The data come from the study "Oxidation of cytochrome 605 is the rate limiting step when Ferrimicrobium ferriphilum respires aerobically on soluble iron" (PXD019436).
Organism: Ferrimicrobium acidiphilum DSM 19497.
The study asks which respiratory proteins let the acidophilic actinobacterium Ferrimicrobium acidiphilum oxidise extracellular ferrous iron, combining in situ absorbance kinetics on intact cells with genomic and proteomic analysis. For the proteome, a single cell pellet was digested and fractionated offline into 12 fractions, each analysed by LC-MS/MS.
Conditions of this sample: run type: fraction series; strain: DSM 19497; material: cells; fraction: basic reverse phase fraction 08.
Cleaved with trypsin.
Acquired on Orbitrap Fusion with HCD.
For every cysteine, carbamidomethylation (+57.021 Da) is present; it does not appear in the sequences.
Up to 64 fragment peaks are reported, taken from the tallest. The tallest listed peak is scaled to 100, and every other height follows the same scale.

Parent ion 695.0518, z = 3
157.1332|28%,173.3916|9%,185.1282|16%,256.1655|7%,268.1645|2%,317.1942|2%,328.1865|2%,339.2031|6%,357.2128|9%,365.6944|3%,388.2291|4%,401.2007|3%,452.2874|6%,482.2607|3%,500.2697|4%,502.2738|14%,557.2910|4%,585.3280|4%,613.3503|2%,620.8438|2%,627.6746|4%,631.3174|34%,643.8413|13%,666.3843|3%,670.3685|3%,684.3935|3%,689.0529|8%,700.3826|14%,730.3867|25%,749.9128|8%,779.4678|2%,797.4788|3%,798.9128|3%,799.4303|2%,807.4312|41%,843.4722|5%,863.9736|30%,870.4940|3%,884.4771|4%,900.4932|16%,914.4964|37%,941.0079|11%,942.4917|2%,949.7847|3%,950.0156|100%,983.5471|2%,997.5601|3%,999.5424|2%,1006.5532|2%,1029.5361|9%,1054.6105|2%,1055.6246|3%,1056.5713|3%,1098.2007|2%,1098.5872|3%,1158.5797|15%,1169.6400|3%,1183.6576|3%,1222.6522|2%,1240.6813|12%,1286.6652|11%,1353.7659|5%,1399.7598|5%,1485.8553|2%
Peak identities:
  157.1332 a2
  185.1282 b2
  256.1655 b3
  317.1942 y3
  328.1865 internal IDV
  339.2031 b4-H2O
  357.2128 b4
  365.6944 y7++
  388.2291 y4
  401.2007 internal ATID
  452.2874 b5-H2O
  500.2697 internal IKEE
  502.2738 y5
  585.3280 b6
  620.8438 b12++
  631.3174 y6
  643.8413 y12++
  666.3843 b7-H2O
  684.3935 b7
  689.0529 parent-H2O+++
  700.3826 y13++
  730.3867 y7
  749.9128 y14++
  779.4678 b8-H2O
  797.4788 b8
  798.9128 y15-NH3++
  807.4312 y15++
  843.4722 y8
  863.9736 y16++
  900.4932 y9
  914.4964 y17++
  941.0079 y18-H2O++
  950.0156 y18++
  997.5601 y19-H2O++
  1006.5532 y19++
  1029.5361 y10
  1054.6105 b10
  1158.5797 y11
  1183.6576 b11
  1240.6813 b12
  1286.6652 y12
  1353.7659 b13
  1399.7598 y13
Proposed sequence: AIATIDVIKEEGLVENAAAR
Probability: 0.99
Close rivals: none
Modified residues: none
Elemental formula: C90H155N25O31
Monoisotopic mass: 2082.1321 Da
Cleavages seen: 17 of 19
Protein's organism: Ferrimicrobium acidiphilum
Observed mass: 2082.134 Da